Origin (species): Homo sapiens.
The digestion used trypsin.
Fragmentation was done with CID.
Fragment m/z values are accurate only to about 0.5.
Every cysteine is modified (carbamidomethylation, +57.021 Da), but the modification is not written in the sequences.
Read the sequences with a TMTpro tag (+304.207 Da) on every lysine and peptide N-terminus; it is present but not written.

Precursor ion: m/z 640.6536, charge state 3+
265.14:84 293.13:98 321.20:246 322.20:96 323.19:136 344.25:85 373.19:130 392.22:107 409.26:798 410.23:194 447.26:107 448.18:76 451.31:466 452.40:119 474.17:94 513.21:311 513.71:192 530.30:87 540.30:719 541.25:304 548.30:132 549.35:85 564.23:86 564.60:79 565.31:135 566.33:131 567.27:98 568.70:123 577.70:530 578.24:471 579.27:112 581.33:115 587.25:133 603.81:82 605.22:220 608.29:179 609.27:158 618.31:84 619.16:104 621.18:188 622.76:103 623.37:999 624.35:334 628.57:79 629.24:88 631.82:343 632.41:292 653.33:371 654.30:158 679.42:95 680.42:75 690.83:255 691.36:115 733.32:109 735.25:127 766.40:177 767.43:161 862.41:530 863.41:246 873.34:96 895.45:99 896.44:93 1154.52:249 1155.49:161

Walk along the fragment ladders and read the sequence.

In neutral form, the 3+ precursor at m/z 640.6536 has a mass of 1918.939 Da.

For the y series, read from the C-terminus and start from water plus a proton (19.018):
y 409.26: +390.24 = residues left unassigned
y 540.30: +131.04 = M
y 653.33: +113.03 = L/I
y 766.40: +113.07 = L/I
y 895.45: +129.05 = E
Gap from the last y ion to MH+: 1024.50 = residues left unassigned

Series: b; read from: N-terminus; start: a proton (1.007):
b1 392.22: +391.21 = S with the terminal +304.21
b3 618.31: +226.09 = a gap (could be E + P, or L/I + L/I, in either order)
b4 733.32: +115.01 = D
b5 862.41: +129.09 = E
b7 1154.52: +292.11 = a gap (could be E + Y, in either order)

Joining the ladders at b 862.41 and y 895.45: 163.09 = Y

The steps fix S{226.09}DEYELLM{390.24}, where a mass stands for residues that they leave open. L = Leu or Ile.

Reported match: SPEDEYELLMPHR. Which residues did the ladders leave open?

226.09: PE, 226.095 by calculation
390.24: PHR, 390.213 by calculation
Total: 1918.942 Da calculated, 1918.939 Da from the precursor.

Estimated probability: 99%
Fragment matches:
409.26: y(3)
540.30: y(4)
653.33: y(5)
766.40: y(6)
895.45: y(7)
392.22: b(1)
618.31: b(3)
733.32: b(4)
862.41: b(5)
513.21: b(6)++
1154.52: b(7)
577.70: b(7)++
690.83: b(9)++
873.34: b(12)++
410.23: y(3) M+1
541.25: y(4) M+1
654.30: y(5) M+1
863.41: b(5) M+1
1155.49: b(7) M+1